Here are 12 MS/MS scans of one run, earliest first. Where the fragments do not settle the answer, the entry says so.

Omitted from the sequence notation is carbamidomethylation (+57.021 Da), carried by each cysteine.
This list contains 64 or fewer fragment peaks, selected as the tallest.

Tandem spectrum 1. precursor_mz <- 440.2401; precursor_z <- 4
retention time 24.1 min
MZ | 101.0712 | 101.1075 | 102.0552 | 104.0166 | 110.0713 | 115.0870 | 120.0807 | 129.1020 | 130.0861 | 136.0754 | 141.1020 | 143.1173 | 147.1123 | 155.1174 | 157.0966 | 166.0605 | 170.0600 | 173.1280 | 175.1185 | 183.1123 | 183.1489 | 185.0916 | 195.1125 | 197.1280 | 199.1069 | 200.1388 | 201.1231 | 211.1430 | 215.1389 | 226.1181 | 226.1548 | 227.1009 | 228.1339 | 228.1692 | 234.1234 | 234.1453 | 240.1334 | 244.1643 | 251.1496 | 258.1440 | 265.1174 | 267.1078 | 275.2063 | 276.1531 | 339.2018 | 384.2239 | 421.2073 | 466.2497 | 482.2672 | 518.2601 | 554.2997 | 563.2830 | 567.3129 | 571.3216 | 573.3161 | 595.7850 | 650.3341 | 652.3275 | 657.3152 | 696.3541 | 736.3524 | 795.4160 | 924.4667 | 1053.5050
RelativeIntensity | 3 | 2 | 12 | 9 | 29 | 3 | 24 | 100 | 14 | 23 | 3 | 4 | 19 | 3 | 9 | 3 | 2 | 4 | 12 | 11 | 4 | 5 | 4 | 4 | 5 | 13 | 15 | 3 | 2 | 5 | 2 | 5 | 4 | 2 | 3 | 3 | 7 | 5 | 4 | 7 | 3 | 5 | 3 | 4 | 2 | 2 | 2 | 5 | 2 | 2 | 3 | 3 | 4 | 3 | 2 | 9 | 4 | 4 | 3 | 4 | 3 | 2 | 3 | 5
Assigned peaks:
- y1 +K, 147.1123
- y2 +E, 276.1531
- y4 +KY, 567.3129
- y5 +E, 696.3541
- y6 +V, 795.4160
- y7 +E, 924.4667
- y8 +E, 1053.5050
- y9(2+) +H, 595.7850
- y10(2+) +I, 652.3275
- b2 +VK, 228.1692
- b8(2+), 482.2672
- y1-18, 129.1020
- y1-17, 130.0861
- y2-18, 258.1440
- y3-18, 421.2073
- y8-18(2+), 518.2601
- b2-17, 211.1430
- imm K, 101.1075
- imm E, 102.0552
- imm H, 110.0713
- imm Y, 136.0754
Call: VKNIIHEEVEKYEK
How sure: 0.99
Molecular formula: C79H128N20O25; Order not shown by the fragments: V1-K2, N3-I4, K11-Y12

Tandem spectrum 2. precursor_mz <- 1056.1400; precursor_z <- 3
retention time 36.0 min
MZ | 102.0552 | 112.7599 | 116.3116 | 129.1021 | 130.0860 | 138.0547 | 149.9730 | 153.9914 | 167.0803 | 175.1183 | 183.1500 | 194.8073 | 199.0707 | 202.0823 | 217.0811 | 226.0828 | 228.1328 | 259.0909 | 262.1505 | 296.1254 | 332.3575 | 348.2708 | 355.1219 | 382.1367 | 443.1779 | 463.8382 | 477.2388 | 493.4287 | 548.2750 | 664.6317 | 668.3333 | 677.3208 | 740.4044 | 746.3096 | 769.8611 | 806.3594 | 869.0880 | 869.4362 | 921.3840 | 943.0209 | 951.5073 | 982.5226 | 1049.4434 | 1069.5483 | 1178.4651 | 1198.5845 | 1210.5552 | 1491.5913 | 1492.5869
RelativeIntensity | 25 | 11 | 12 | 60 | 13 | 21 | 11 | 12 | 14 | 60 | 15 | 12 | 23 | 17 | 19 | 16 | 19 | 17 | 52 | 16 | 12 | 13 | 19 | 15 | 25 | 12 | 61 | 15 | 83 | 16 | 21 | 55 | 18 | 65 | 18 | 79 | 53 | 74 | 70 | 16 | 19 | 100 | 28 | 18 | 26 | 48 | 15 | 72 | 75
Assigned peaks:
- y1 +R, 175.1183
- y2 +S, 262.1505
- y4 +SQ, 477.2388
- y5 +A, 548.2750
- y6 +E, 677.3208
- y7 +E, 806.3594
- y8 +D, 921.3840
- y9 +Q, 1049.4434
- y10 +E, 1178.4651
- y13 +PSE, 1491.5913
- y13(2+), 746.3096
- b6, 740.4044
- b7 +E, 869.4362
- b8 +L, 982.5226
- b9 +S, 1069.5483
- b10 +E, 1198.5845
- SE-18 internal, 199.0707
- NS internal, 202.0823
- SE internal, 217.0811
- EE internal, 259.0909
- PSEE internal, 443.1779
- imm E, 102.0552
- y13 isotope, 1492.5869
Call: LRVNQEELSENSSSTPSEEQDEEASQSR isolated at M+1
How sure: 0.85
Molecular formula: C124H201N39O58; Order not shown by the fragments: L1-E6, N11-T15, P16-E18, S25-Q26

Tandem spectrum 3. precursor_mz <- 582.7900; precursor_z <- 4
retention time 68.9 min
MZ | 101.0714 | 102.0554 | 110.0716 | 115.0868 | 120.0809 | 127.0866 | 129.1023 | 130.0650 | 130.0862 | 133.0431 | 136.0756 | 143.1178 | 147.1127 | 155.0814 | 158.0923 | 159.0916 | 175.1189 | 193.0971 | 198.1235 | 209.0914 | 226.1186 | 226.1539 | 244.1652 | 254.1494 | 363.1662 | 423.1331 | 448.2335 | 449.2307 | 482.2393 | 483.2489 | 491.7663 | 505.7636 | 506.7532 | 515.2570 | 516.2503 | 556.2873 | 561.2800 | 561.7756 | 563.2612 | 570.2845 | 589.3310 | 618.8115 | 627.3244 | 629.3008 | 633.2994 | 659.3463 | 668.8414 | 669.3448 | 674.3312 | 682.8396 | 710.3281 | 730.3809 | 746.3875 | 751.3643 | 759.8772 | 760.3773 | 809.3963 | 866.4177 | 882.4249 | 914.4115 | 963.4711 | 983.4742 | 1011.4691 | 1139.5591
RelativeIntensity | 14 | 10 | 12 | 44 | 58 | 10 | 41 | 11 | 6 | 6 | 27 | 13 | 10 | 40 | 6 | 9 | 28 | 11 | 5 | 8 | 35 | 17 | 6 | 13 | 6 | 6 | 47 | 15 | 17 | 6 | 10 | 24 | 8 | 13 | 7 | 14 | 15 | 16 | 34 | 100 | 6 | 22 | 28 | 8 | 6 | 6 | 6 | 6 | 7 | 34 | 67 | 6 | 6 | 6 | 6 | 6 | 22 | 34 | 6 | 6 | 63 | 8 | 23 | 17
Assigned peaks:
- y1 +R, 175.1189
- y3 +CL, 448.2335
- y4 +D, 563.2612
- y5 +F, 710.3281
- y6 +V, 809.3963
- y7 +G, 866.4177
- y8 +P, 963.4711
- y8(2+), 482.2393
- b2 +KP, 226.1539
- b9(2+), 505.7636
- b10 +E, 1139.5591
- b10(2+), 570.2845
- b11(2+) +P, 618.8115
- b12(2+) +Q, 682.8396
- b14(2+) +PG, 759.8772
- y1-17, 158.0923
- b10-18(2+), 561.2800
- b10-17(2+), 561.7756
- b12-17(2+), 674.3312
- b14-17(2+), 751.3643
- b18-18(2+), 1011.4691
- PG-28 internal, 127.0866
- PG internal, 155.0814
- PQ-28 internal, 198.1235
- PQ internal, 226.1186
- PGV internal, 254.1494
- FDC internal, 423.1331
- imm Q, 101.0714
- imm E, 102.0554
- imm F, 120.0809
- imm C(cam), 133.0431
- b14(2+) isotope, 760.3773
Call: KPCNRPSGLEPQPGVFDCLR isolated at M+1
How sure: 0.90
Molecular formula: C99H159N31O30S2; Order not shown by the fragments: K1-P2, C3-L9, C18-L19

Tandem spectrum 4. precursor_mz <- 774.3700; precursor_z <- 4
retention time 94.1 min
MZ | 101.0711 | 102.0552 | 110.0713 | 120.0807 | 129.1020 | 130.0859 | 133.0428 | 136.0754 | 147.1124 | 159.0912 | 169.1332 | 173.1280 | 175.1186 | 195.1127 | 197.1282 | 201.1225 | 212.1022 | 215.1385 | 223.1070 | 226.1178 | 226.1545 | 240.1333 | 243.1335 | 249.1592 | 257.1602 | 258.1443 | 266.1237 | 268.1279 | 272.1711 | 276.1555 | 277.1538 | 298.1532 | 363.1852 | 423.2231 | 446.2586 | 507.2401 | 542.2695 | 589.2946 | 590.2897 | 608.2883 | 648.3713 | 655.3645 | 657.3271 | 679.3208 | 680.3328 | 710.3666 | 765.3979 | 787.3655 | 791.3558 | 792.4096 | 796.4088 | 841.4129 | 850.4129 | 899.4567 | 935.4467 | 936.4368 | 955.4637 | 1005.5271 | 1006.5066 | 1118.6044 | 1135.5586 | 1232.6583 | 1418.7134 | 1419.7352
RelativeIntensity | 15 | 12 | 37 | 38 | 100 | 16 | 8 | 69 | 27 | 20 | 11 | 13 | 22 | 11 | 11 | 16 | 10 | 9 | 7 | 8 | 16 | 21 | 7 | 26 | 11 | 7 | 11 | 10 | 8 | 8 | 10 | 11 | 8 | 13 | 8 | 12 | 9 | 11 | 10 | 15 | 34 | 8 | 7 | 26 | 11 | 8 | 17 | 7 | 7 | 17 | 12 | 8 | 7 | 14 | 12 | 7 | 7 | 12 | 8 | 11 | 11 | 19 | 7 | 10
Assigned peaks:
- y1 +K, 147.1124
- y3 +TD, 363.1852
- y5 +GS, 507.2401
- y6 +T, 608.2883
- y7 +A, 679.3208
- y8 +L, 792.4096
- y9 +Y, 955.4637
- b2 +IY, 277.1538
- b5 +AGH, 542.2695
- b6 +L, 655.3645
- b8 +AD, 841.4129
- y1-18, 129.1020
- y1-17, 130.0859
- a2, 249.1592
- AGH internal, 266.1237
- imm H, 110.0713
- imm F, 120.0807
- imm C(cam), 133.0428
- imm Y, 136.0754
Call: IYAGHLADVDCVKFHPNSN[+0.9840]YLATGSTDK
How sure: 0.45
Other candidates: IYAGHLADVDCVKFHPN[+0.9840]SNYLATGSTDK [0.45]
The doubt is over which residue is modified.

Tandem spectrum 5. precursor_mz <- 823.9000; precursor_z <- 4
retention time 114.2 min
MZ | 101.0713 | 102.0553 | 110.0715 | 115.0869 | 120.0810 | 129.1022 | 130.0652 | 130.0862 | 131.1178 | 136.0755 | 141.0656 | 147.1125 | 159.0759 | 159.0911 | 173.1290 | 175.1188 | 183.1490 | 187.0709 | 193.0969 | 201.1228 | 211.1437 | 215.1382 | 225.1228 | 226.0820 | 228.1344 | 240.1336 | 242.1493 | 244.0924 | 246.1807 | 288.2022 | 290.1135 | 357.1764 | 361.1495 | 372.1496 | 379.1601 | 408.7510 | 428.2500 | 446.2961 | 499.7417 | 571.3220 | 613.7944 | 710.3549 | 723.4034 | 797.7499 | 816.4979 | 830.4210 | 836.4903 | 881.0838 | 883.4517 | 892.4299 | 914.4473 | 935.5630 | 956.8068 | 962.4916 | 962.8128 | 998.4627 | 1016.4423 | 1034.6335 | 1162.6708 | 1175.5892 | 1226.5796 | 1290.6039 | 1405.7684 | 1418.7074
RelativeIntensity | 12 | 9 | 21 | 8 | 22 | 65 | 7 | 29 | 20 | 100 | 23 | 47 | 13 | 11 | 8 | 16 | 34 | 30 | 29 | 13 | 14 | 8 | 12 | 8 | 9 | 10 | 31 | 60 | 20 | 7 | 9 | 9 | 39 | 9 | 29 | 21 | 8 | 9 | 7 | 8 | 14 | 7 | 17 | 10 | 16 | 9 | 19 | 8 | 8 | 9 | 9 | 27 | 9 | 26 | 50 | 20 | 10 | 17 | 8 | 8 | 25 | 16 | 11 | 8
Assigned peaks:
- y1 +K, 147.1125
- y2 +V, 246.1807
- y7, 816.4979
- y7(2+), 408.7510
- y10 +DED, 1175.5892
- y11 +D, 1290.6039
- y12 +K, 1418.7074
- y14(2+) +LQ, 830.4210
- y22(3+), 892.4299
- y24(3+) +PI, 962.4916
- b2 +AD, 187.0709
- b3 +G, 244.0924
- y1-18, 129.1022
- y1-17, 130.0862
- b3-18, 226.0820
- a2, 159.0759
- DLQ internal, 357.1764
- imm Q, 101.0713
- imm E, 102.0553
- imm Y, 136.0755
- imm W, 159.0911
Call: ADGYPIWSRQDDIDLQKDDEDTREALVK isolated at M+1
How sure: 0.90
Molecular formula: C141H219N39O52; Order not shown by the fragments: A1-D2, P5-I6, W7-D14, L15-Q16, D19-D21, T22-L26

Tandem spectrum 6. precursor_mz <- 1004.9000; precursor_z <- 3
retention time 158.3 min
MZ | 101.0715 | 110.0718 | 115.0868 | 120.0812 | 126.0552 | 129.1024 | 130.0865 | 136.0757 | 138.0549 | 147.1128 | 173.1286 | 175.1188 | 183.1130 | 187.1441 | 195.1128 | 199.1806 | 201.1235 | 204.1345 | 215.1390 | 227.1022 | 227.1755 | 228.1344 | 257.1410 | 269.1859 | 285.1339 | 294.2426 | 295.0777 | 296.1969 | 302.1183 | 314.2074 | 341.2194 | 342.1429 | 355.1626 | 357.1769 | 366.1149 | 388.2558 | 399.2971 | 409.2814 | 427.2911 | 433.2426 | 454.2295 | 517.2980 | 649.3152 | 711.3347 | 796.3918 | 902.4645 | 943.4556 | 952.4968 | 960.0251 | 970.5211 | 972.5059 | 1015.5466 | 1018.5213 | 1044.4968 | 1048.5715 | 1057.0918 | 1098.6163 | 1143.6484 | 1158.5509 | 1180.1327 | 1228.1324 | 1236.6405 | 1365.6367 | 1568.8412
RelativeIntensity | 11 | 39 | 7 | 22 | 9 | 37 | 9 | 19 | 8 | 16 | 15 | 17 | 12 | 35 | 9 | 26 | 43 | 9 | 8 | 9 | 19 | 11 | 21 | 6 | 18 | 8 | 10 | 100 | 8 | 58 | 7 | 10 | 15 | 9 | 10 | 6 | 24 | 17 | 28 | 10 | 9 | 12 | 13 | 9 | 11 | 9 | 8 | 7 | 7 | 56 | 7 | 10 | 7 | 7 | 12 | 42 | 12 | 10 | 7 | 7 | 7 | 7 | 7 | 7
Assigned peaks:
- y1 +K, 147.1128
- y3 +QL, 388.2558
- y4 +E, 517.2980
- y8, 970.5211
- y9 +K, 1098.6163
- y16(2+), 960.0251
- y18(2+) +PP, 1057.0918
- b2 +IS, 201.1235
- b3 +I, 314.2074
- b4 +I, 427.2911
- y1-18, 129.1024
- y1-17, 130.0865
- y18-17(2+), 1048.5715
- b2-18, 183.1130
- b3-18, 296.1969
- b4-18, 409.2814
- a2, 173.1286
- a4, 399.2971
- TI-28 internal, 187.1441
- PP internal, 195.1128
- II-28 internal, 199.1806
- TI internal, 215.1390
- PE internal, 227.1022
- II internal, 227.1755
- IN internal, 228.1344
- IIN internal, 341.2194
- PEQ internal, 355.1626
- LNE internal, 357.1769
- PEQV internal, 454.2295
- PEQVEQ internal, 711.3347
- imm Q, 101.0715
- imm H, 110.0718
Call: ISIIINSSAPPHTILNELKPEQVEQLK isolated at M+1
How sure: 0.90
Molecular formula: C135H227N35O42; Order not shown by the fragments: I1-S2, I5-A9, H12-L18, P20-V23, Q25-L26

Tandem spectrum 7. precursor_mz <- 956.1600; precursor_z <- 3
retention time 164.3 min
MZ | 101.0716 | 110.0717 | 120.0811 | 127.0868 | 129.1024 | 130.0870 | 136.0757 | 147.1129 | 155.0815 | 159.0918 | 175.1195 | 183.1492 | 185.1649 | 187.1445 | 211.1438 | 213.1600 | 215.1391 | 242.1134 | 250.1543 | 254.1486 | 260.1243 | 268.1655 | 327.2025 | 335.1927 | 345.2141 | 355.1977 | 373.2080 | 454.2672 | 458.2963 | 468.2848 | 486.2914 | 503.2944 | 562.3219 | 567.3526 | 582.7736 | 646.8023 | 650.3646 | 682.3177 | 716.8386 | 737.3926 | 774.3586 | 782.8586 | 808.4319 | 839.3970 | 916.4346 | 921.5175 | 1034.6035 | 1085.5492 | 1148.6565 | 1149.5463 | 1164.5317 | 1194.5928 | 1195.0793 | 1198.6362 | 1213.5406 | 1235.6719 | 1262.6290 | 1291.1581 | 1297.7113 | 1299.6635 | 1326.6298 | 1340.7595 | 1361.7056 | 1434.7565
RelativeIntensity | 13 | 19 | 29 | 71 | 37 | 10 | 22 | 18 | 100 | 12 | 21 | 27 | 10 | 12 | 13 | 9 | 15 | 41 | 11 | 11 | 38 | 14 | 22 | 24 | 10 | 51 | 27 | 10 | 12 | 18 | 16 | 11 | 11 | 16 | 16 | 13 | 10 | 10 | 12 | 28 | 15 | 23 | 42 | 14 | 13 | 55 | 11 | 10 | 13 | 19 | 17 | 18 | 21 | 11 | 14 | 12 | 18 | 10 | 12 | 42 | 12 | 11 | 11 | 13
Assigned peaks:
- y1 +R, 175.1195
- y5, 503.2944
- y6 +F, 650.3646
- y7 +S, 737.3926
- y8 +A, 808.4319
- y9 +L, 921.5175
- y10 +I, 1034.6035
- y11 +N, 1148.6565
- y12 +S, 1235.6719
- y14 +QA, 1434.7565
- y23(2+), 1194.5928
- y25(2+) +PL, 1299.6635
- b2 +GP, 155.0815
- b3 +L, 268.1655
- b18(2+), 916.4346
- y25-17(2+), 1291.1581
- b3-18, 250.1543
- a2, 127.0868
- PL-28 internal, 183.1492
- PL internal, 211.1438
- imm Q, 101.0716
- imm H, 110.0717
- imm F, 120.0811
Call: GPLPLSSQHRGDADQASNILASFGLSAR isolated at M+1
How sure: 0.90
Molecular formula: C122H197N39O41; Order not shown by the fragments: G1-P2, P4-L5, S6-D14, Q15-A16, G24-A27

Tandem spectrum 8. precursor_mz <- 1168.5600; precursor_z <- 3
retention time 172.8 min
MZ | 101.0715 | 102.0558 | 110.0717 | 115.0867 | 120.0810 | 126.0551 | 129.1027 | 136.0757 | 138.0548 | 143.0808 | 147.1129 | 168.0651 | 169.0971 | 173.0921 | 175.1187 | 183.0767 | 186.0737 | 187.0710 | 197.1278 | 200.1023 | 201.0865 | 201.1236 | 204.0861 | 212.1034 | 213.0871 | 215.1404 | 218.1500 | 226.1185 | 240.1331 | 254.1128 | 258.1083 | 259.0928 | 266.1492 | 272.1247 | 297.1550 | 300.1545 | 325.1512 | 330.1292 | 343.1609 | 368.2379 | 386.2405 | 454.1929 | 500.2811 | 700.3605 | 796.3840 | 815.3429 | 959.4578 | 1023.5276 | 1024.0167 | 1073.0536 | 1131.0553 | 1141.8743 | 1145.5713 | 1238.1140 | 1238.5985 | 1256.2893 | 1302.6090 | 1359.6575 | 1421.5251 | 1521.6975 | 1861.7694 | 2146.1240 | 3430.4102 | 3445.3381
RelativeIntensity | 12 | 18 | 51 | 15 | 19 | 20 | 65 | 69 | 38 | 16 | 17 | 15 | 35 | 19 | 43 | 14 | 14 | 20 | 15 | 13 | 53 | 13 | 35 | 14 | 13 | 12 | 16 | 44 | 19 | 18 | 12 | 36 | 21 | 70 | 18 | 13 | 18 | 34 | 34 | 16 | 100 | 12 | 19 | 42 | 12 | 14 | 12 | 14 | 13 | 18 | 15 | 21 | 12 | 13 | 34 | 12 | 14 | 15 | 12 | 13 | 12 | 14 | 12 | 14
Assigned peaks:
- y1 +K, 147.1129
- y2 +A, 218.1500
- y4 +PA, 386.2405
- y5 +N, 500.2811
- y19(2+), 1023.5276
- y20(2+) +V, 1073.0536
- y23(2+) +SQD, 1238.1140
- b2 +EA, 201.0865
- b3 +A, 272.1247
- b4 +A, 343.1609
- y1-18, 129.1027
- y2-17, 201.1236
- b2-18, 183.0767
- b3-18, 254.1128
- b4-18, 325.1512
- b5-18, 454.1929
- a1, 102.0558
- a2, 173.0921
- PAA internal, 240.1331
- GEL internal, 300.1545
- AEE internal, 330.1292
- imm Q, 101.0715
Call: EAAAEEGELESQDVSDLTTVEREDSSLLNPAAK
How sure: 0.90
Molecular formula: C144H235N39O62; Order not shown by the fragments: E1-A2, E5-E10, S11-D13, S15-L28, P30-A31

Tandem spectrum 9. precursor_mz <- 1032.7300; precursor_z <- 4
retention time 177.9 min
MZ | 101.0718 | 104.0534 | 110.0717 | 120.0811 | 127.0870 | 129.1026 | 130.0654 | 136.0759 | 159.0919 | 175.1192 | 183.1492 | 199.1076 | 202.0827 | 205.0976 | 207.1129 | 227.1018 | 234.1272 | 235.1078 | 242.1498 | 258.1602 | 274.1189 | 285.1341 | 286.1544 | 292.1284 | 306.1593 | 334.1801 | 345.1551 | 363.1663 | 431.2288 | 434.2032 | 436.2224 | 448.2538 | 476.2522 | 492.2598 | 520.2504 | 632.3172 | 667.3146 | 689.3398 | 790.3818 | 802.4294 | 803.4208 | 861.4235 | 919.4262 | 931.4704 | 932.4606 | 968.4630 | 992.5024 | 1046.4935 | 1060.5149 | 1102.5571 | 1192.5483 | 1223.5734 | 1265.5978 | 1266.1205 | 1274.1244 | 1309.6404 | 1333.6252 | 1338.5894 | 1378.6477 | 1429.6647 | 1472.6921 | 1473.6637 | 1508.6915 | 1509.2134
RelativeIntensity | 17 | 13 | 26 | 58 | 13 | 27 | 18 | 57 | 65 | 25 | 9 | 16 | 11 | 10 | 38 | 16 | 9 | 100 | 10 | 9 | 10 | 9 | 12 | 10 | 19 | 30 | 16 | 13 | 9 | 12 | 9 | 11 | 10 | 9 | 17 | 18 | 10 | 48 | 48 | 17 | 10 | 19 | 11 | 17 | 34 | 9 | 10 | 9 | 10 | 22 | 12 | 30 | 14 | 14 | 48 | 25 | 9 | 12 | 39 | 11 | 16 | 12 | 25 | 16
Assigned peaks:
- y1 +R, 175.1192
- y5, 632.3172
- y6 +G, 689.3398
- y7 +I, 802.4294
- y8 +E, 931.4704
- y9 +E, 1060.5149
- y10 +Y, 1223.5734
- y11 +D, 1338.5894
- y17(2+), 1046.4935
- y20(2+) +FYQ, 1265.5978
- y22(2+) +PE, 1378.6477
- y22(3+), 919.4262
- y24(2+) +ST, 1472.6921
- b2 +YA, 235.1078
- b3 +V, 334.1801
- b4 +W, 520.2504
- b5 +F, 667.3146
- a2, 207.1129
- a4, 492.2598
- TP internal, 199.1076
- GGS internal, 202.0827
- FG internal, 205.0976
- PE internal, 227.1018
- VW-28 internal, 258.1602
- VW internal, 286.1544
- YQ internal, 292.1284
- imm Q, 101.0718
- imm M, 104.0534
- imm H, 110.0717
- imm F, 120.0811
- imm Y, 136.0759
- imm W, 159.0919
Call: YAVWFGGSMLASTPEFYQVCHTKKDYEEIGPSICR isolated at M+1
How sure: 0.70
Other candidates: YAVWFGGSMLASTPEFYQ[+0.9840]VCHTKKDYEEIGPSICR [0.20]
A deamidated peptide is hard to tell from a heavier isotope of the unmodified one.

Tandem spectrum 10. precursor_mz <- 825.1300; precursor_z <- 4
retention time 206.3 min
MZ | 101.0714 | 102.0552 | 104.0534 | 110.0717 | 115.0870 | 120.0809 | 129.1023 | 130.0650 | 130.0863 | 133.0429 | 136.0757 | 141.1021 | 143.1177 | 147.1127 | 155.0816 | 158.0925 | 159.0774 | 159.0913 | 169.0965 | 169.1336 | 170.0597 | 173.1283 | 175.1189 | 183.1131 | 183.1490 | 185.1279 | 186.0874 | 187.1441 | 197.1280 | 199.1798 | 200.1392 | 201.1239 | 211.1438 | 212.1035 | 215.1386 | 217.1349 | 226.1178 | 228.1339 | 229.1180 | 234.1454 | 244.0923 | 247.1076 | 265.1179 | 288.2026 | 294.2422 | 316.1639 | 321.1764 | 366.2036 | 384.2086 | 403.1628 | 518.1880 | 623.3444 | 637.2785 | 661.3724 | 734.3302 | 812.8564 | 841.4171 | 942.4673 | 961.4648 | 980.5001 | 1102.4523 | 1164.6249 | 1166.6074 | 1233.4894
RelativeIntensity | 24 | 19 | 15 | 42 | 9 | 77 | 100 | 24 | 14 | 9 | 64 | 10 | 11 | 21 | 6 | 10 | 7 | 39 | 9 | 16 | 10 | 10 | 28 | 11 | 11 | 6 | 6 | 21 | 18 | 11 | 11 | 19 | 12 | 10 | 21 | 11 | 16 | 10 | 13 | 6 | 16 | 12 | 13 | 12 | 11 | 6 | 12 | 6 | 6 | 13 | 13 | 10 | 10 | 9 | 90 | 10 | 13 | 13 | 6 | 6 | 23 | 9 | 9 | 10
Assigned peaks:
- y1 +K, 147.1127
- y2 +S, 234.1454
- y3 +S, 321.1764
- y6 +SND, 637.2785
- y7 +P, 734.3302
- y9 +NL, 961.4648
- b2 +GQ, 186.0874
- b9, 1102.4523
- b10 +M, 1233.4894
- y1-18, 129.1023
- y1-17, 130.0863
- a2, 158.0925
- LEC internal, 403.1628
- imm Q, 101.0714
- imm E, 102.0552
- imm M, 104.0534
- imm C(cam), 133.0429
- imm W, 159.0913
Call: GQDRWSQEDMLTLLECMKNNLPSNDSSK isolated at M+1
How sure: 0.60
Other candidates: GQDRWSQEDMLTLLECMKN[+0.9840]NLPSNDSSK [0.25]
A deamidated peptide is hard to tell from a heavier isotope of the unmodified one.

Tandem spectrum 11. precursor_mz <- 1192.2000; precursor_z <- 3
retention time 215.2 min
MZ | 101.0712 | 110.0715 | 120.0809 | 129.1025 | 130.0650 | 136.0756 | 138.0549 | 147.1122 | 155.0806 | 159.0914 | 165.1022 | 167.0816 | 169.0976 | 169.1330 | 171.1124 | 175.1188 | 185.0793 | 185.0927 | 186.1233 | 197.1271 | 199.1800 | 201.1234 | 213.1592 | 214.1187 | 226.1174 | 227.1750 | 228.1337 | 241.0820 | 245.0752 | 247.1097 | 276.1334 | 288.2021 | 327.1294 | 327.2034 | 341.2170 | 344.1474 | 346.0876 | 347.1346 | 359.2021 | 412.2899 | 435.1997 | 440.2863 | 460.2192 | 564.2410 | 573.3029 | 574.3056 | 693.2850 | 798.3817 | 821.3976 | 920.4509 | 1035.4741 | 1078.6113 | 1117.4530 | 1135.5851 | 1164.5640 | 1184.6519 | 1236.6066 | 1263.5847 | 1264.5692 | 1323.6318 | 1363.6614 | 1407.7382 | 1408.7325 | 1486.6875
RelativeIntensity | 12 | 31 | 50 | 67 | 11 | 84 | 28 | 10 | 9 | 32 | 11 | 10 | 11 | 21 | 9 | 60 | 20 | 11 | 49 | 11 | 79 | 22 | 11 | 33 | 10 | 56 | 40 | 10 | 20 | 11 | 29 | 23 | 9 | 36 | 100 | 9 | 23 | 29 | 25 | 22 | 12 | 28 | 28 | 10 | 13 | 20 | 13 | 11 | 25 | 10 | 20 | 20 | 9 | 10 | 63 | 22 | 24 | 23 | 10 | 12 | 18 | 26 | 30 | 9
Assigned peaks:
- y1 +K, 147.1122
- y3 +CQ, 435.1997
- y4 +E, 564.2410
- y5 +E, 693.2850
- y7 +VK, 920.4509
- y8 +D, 1035.4741
- y10 +VE, 1263.5847
- b2 +LL, 227.1750
- b3 +N, 341.2170
- b4 +V, 440.2863
- y1-18, 129.1025
- a2, 199.1800
- a4, 412.2899
- LNV internal, 327.2034
- DDD internal, 346.0876
- imm Q, 101.0712
- imm Y, 136.0756
Call: LLNVLDDDYLEN[+0.9840]EEEYEDVVEDVKEECQK
How sure: 0.65
Other candidates: LLNVLDDDYLENEEEYEDVVEDVKEECQK isolated at M+1 [0.20]
A deamidated peptide is hard to tell from a heavier isotope of the unmodified one.

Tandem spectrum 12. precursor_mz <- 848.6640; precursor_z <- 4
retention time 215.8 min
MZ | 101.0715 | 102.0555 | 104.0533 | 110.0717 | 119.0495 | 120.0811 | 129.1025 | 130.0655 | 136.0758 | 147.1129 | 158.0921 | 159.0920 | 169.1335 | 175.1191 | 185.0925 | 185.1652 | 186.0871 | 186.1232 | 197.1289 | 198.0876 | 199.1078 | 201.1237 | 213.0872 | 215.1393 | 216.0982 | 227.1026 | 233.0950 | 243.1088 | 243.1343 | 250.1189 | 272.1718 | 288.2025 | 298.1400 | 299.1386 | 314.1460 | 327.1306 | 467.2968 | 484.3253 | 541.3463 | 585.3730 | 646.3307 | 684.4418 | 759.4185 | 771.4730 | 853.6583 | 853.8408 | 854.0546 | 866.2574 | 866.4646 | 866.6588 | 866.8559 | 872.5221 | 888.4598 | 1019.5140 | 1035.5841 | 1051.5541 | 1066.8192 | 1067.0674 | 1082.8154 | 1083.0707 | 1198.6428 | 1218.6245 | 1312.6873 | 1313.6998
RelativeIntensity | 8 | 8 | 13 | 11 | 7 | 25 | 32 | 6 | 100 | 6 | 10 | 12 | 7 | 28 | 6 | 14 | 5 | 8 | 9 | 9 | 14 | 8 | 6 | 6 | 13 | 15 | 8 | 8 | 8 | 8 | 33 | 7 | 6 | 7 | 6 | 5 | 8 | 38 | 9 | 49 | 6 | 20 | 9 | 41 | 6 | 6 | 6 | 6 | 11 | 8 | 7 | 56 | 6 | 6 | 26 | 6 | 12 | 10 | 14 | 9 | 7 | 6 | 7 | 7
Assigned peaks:
- y1 +R, 175.1191
- y2 +L, 288.2025
- y4 +PV, 484.3253
- y5 +T, 585.3730
- y6 +V, 684.4418
- y7 +S, 771.4730
- y8 +T, 872.5221
- y9 +Y, 1035.5841
- y10 +Y, 1198.6428
- y11 +N, 1312.6873
- b2 +GK, 186.1232
- b6, 646.3307
- b7 +I, 759.4185
- b8 +E, 888.4598
- y1-17, 158.0921
- y4-17, 467.2968
- a3, 272.1718
- PV-28 internal, 169.1335
- AN internal, 186.0871
- PV internal, 197.1289
- NT-18 internal, 198.0876
- TP internal, 199.1078
- VT internal, 201.1237
- IE-28 internal, 215.1393
- NT internal, 216.0982
- TM internal, 233.0950
- NQ internal, 243.1088
- IE internal, 243.1343
- NQA internal, 314.1460
- imm Q, 101.0715
- imm E, 102.0555
- imm M, 104.0533
- imm F, 120.0811
- imm Y, 136.0758
- y11 isotope, 1313.6998
Call: GKNQAFIEMNTEEAANTMVNYYTSVTPVLR
How sure: 0.99
Molecular formula: C147H231N39O49S2; Order not shown by the fragments: G1-K2, N3-F6, M9-V19, P27-V28

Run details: The analysed material came from Homo sapiens. The study maps proteome changes in primary human peripheral blood mononuclear cells after inflammatory stimulation and after treatment of activated cells with the glucocorticoid dexamethasone. This dataset holds the nuclear protein fraction of stimulated, dexamethasone-treated cells from three donors, each split into four fractions and measured twice. The proteins had been digested by trypsin. Tandem mass spectra were obtained by HCD.